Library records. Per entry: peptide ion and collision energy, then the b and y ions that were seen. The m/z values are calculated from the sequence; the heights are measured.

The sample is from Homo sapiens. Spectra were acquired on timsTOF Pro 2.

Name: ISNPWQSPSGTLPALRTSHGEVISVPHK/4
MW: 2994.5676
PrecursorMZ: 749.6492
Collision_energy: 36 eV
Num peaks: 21
381.224 359 y3
567.325 324 y5
598.298 654 b5
680.409 324 y6
723.894 718 y13++
726.357 535 b6
779.477 338 y7
780.436 859 y14++
813.389 520 b7
853.455 246 b16++
864.481 633 y16++
921.023 450 y17++
947.495 999 b18++
965.541 253 y9
971.547 520 y18++
1043.574 520 y20++
1044.535 436 b20++
1092.100 802 y21++
1135.616 844 y22++
1199.646 506 y23++
1292.685 176 y24++

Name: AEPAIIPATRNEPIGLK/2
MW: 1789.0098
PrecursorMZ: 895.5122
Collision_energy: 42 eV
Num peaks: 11
369.177 622 b4
430.302 280 y4
482.261 606 b5
527.355 194 y5
595.345 999 b6
656.398 260 y6
1027.589 392 y9
1098.627 367 y10
1195.679 382 y11
1263.669 275 b12
1473.806 209 b14

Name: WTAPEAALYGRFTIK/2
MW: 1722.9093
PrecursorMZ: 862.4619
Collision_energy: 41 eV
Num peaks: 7
508.313 868 y4
664.414 999 y5
727.341 605 b7
840.425 212 b8
1139.657 575 y10
1365.753 293 y12
1577.811 535 b14

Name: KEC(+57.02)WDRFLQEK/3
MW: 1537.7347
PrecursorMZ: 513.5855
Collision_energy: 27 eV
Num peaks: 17
258.145 485 b2
276.155 654 y2
404.214 619 y3
410.737 936 y6++
438.195 816 b6++
517.298 908 y4
561.291 999 y8++
568.271 760 b8++
632.301 570 b9++
641.306 894 y9++
664.366 514 y5
696.822 865 b10++
705.827 823 y10++
719.282 500 b5
820.468 331 y6
935.495 471 y7
1121.574 591 y8

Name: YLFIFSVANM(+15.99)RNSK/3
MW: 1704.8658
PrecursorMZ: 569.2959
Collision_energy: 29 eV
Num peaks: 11
383.187 856 y6++
424.223 547 b3
585.290 999 y10++
641.832 706 y11++
684.376 975 b5
715.366 373 y12++
765.367 309 y6
771.909 864 y13++
836.404 333 y7
935.473 523 y8
1022.505 79 y9

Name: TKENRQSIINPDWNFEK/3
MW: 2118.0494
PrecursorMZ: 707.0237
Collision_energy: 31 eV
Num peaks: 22
315.172 403 b5++
422.717 650 b7++
468.217 639 y7++
473.235 526 b4
479.259 967 b8++
525.238 758 y8++
535.801 360 b9++
592.823 494 b10++
629.337 430 b5
698.863 655 b12++
723.346 301 y5
848.924 521 b14++
880.939 500 y14++
922.458 134 b15++
935.426 999 y7
945.461 500 y15++
957.511 360 b8
986.979 59 b16++
1049.469 644 y8
1070.595 532 b9
1162.553 483 y9
1184.638 279 b10

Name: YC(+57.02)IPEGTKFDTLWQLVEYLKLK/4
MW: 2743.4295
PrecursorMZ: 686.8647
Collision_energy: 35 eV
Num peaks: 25
324.101 431 b2
388.292 553 y3
437.185 46 b3
501.376 183 y4
503.321 472 y8++
534.238 396 b4
567.350 497 y9++
606.274 791 b10++
656.798 533 b11++
660.390 294 y10++
663.281 177 b5
664.439 751 y5
713.340 644 b12++
720.302 482 b6
793.482 999 y6
806.379 446 b13++
821.350 492 b7
892.550 963 y7
962.551 183 y15++
1005.634 441 y8
1133.693 203 y9
1154.633 238 y19++
1211.540 335 b10
1312.588 482 b11
1425.672 279 b12

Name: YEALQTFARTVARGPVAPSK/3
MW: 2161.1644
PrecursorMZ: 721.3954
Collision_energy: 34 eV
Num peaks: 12
331.198 858 y3
591.301 904 b10++
655.389 755 y13++
779.447 999 y15++
811.478 330 y8
843.476 606 y16++
882.516 661 y9
900.018 488 y17++
916.494 456 b17++
924.446 621 b8
935.536 401 y18++
1000.058 944 y19++

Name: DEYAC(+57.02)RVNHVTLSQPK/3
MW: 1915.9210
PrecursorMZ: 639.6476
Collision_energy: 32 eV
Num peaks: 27
244.166 546 y2
245.077 435 b2
372.224 508 y3
408.140 435 b3
455.261 406 y8++
459.256 675 y4
479.177 440 b4
504.714 645 b8++
561.817 508 y10++
572.340 448 y5
573.243 470 b9++
622.777 354 b10++
639.867 636 y11++
673.301 290 b11++
673.388 606 y6
719.883 307 y12++
755.401 999 y13++
772.456 316 y7
773.359 290 b13++
795.309 188 b6
836.933 773 y14++
837.389 568 b14++
909.515 243 y8
1008.420 406 b8
1023.558 273 y9
1145.479 102 b9
1244.548 286 b10

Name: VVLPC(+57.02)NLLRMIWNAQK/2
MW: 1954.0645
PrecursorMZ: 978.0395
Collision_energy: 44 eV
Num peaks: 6
346.208 652 y3
759.415 652 y6
890.455 999 y7
1065.624 869 b9
1309.748 507 b11
1495.828 825 b12

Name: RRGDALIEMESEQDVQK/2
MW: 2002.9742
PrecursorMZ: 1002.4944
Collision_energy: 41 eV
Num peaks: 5
485.258 850 b4
1093.483 896 y9
1171.589 344 b10
1519.731 344 y13
1630.749 999 b14

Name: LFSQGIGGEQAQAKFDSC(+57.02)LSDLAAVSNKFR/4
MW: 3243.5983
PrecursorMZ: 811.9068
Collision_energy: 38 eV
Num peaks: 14
261.160 999 b2
348.192 175 b3
476.250 238 b4
503.296 122 y9++
604.325 197 y11++
651.357 210 y5
750.426 188 y6
760.399 128 b8
821.463 100 y7
892.500 137 y8
915.446 106 y16++
1015.012 115 y18++
1088.537 137 b11
1120.518 102 b21++

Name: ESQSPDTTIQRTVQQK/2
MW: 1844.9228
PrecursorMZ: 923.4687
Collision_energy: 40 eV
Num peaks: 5
345.140 999 b3
887.506 833 y7
1202.685 531 y10
1443.707 281 b13
1571.766 510 b14